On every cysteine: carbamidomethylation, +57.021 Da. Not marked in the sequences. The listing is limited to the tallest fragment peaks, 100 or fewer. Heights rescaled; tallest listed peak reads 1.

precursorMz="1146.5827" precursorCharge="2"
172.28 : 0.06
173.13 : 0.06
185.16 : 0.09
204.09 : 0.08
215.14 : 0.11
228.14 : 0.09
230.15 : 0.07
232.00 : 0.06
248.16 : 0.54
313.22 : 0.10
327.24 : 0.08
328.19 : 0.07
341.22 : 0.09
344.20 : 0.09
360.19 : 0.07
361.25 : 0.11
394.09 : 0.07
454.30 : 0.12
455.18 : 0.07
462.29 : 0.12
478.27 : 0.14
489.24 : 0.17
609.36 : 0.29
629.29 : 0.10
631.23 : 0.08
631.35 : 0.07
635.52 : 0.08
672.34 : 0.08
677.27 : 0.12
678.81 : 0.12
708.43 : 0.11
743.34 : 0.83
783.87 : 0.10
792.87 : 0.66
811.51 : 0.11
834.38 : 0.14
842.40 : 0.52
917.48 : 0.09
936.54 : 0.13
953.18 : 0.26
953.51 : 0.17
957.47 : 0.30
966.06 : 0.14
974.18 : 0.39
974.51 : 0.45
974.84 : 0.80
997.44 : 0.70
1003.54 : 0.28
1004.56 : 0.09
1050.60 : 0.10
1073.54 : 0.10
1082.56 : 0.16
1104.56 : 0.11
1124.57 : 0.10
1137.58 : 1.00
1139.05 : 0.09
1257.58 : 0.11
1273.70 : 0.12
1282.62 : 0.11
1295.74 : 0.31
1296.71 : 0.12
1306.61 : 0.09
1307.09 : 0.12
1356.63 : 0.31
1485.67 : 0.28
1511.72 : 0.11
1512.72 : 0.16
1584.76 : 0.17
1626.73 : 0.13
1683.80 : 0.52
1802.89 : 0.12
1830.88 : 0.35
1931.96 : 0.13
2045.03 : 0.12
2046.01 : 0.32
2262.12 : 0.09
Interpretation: ERGQESFYPYVEVVFTITK
Match confidence: 0.80
Runners-up: REGQESFYPYVEVVFTITK (confidence 0.15)
These differ by one swap of neighbours.
Observed mass: 2291.151 Da
Peaks accounted for, assuming the first: p-H2O++ 1137.58, b12++ 743.34, b8+ 997.44, b13++ 792.87, y2+ 248.16, b14++ 842.40, b14+ 1683.80, b15+ 1830.88, y11+ 1295.74, b11+ 1356.63, b16-H2O++ 957.47, y5+ 609.36, b12+ 1485.67, b13+ 1584.76, int PYVE 489.24, b7+ 834.38, y16-H2O+ 1931.96, y8+ 936.54, b11++ 678.81, y4+ 462.29, b17+ 2045.03, a15+ 1802.89, y6+ 708.43, y3+ 361.25, int TI 215.14, b10+ 1257.58, b10++ 629.29, b18++ 1073.54, b13-H2O++ 783.87, int VEV 328.19, y2-H2O+ 230.15

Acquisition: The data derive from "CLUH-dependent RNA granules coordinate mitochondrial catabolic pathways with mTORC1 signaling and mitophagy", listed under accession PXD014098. The sample was prepared from Mus musculus. Sample conditions: material: primary hepatocytes; genotype: liver-specific Cluh knockout. Peptides were produced with trypsin as the protease. Peptides were fragmented with HCD and the spectra were recorded on Q Exactive.